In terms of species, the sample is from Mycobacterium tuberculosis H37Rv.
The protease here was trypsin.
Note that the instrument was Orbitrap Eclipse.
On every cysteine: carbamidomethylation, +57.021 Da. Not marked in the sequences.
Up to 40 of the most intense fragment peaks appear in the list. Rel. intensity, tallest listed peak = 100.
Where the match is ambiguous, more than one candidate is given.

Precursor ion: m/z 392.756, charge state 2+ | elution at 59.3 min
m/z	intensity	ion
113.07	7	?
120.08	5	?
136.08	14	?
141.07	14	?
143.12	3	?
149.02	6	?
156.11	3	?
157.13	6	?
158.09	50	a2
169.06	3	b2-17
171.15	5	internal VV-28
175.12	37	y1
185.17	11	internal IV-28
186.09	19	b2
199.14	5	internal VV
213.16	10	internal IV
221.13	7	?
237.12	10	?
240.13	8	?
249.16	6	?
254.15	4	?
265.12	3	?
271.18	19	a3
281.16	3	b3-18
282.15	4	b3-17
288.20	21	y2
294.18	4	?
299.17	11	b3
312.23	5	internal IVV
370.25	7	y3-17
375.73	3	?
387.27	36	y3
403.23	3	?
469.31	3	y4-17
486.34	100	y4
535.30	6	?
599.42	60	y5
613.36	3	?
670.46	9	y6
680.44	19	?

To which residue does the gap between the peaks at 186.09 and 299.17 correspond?
Difference 113.08, in line with leucine or isoleucine (L/I) (residue mass 113.08).

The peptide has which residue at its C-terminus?
R, arginine.

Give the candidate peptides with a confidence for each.
NAIVVLR (0.99)

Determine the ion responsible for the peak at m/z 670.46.
The peak at m/z 670.46 belongs to y6, i.e. the last 6 residues (AIVVLR), charge 1+.